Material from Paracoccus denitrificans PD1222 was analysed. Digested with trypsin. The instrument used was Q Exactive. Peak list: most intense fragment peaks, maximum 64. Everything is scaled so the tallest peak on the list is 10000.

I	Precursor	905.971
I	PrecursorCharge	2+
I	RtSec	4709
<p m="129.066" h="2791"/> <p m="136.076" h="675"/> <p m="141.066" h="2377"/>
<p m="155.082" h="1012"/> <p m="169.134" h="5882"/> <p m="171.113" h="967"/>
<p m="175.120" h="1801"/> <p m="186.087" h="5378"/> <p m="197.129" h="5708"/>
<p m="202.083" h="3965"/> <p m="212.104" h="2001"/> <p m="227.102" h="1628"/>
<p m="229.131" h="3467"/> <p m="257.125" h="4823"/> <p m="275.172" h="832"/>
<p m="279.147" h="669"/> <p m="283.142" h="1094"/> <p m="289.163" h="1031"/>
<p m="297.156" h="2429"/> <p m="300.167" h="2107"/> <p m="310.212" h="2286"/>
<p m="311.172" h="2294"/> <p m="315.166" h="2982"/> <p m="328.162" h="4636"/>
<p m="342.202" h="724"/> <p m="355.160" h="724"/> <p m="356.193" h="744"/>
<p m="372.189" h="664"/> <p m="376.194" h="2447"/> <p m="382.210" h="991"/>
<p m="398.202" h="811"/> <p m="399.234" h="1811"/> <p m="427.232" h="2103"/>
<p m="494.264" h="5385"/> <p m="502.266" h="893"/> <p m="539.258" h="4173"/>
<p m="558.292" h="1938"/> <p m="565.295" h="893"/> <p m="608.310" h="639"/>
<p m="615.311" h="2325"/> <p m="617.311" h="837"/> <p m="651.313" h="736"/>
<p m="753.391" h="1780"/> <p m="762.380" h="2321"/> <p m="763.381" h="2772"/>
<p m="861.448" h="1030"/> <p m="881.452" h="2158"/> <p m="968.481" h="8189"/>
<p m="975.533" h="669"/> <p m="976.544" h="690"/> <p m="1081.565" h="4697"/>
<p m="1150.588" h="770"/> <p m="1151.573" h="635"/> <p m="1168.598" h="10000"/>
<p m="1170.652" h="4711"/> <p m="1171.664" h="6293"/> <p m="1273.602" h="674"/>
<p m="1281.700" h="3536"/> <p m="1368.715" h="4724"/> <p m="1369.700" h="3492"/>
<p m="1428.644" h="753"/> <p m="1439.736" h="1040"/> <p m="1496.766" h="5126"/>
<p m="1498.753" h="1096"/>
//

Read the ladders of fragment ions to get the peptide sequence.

The precursor's neutral mass is 1809.927 Da, given m/z 905.971 and charge 2+.

Series: y; read from: C-terminus; start: water plus a proton (19.018):
y1 175.120: +156.102 = R
y ion 289.163: +114.043 = perhaps N, or G + G
y ion 376.194: +87.031 = S
y ion 539.258: +163.064 = Y
y ion 753.391: +214.133 = maybe L/I + T; order not shown
y ion 881.452: +128.061 = Q
y ion 968.481: +87.029 = S
y ion 1081.565: +113.084 = L/I
y ion 1168.598: +87.033 = S
y ion 1368.715: +200.117 = maybe L/I + S, or T + V; order not shown
y ion 1496.766: +128.051 = maybe Q, or A + G; order not shown
Whole peptide (MH+) minus the last y ion: 314.17 = maybe K + W; order not shown

In the b series, reading runs from the N-terminus and begins at a proton (1.007):
b2 202.083: +201.076 = maybe N + S; order not shown
b3 315.166: +113.083 = L/I
b4 372.189: +57.023 = G

Across the two ladders, b 372.189 to the complement of y 1368.715: 71.04 = A

Putting the steps together: (201.076 Da)LGA(200.117 Da)SLSQ(214.133 Da)YS(114.043 Da)R. This is not a full sequence. Each L may be isoleucine.

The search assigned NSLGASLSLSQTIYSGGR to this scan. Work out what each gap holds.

NS accounts for the 201.076 gap (calc. 201.075).
SL accounts for the 200.117 gap (calc. 200.116).
TI accounts for the 214.133 gap (calc. 214.132).
GG accounts for the 114.043 gap (calc. 114.043).
The peptide's calculated mass is 1809.922 Da.

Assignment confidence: 99%
Matched peaks:
- y(1), 175.120
- y(3), 289.163
- y(4), 376.194
- y(5), 539.258
- y(7), 753.391
- y(8), 881.452
- y(9), 968.481
- y(10), 1081.565
- y(11), 1168.598
- y(13), 1368.715
- y(15), 1496.766
- b(2), 202.083
- b(3), 315.166
- b(4), 372.189
- y(11)-H2O, 1150.588
- y(11)-NH3, 1151.573
- b(3)-H2O, 297.156
- b(4)-NH3, 355.160
- int(GA), 129.066
- int(LG), 171.113
- imm Y, 136.076